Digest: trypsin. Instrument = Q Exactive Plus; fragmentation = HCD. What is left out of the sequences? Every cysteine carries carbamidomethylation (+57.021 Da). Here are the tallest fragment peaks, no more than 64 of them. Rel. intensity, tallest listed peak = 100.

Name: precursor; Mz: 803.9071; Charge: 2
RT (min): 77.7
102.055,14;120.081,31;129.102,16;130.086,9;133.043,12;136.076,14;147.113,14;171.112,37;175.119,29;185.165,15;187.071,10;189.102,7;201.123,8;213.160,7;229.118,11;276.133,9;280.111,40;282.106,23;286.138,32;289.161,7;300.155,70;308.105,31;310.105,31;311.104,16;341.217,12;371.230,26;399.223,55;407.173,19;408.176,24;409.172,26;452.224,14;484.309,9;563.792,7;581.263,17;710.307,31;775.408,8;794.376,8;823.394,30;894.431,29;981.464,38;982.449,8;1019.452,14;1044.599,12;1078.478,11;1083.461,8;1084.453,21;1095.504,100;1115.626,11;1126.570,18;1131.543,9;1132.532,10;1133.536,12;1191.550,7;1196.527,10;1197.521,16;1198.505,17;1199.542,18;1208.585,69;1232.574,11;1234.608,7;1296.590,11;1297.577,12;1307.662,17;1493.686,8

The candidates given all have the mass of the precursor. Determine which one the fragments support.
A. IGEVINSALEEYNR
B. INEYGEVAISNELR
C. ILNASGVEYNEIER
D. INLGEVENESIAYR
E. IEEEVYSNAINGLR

Candidate A. Matched b and y ions stand at 14 for A, 1 for B, 3 for C, 3 for D and 1 for E.

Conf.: 0.99
Peak labels: 175.119: y1 +R, 289.161: y2 +N, 452.224: y3 +Y, 581.263: y4 +E, 710.307: y5 +E, 823.394: y6 +L, 894.431: y7 +A, 981.464: y8 +S, 1095.504: y9 +N, 1208.585: y10 +I, 1307.662: y11 +V, 171.112: b2 +IG, 300.155: b3 +E, 399.223: b4 +V, 1078.478: y9-NH3, 1191.550: y10-NH3, 371.230: a4, 185.165: int(VI-CO), 187.071: int(GE), 201.123: int(EV-CO), 213.160: int(VI), 229.118: int(EV), 286.138: int(GEV), 102.055: immonium E, 136.076: immonium Y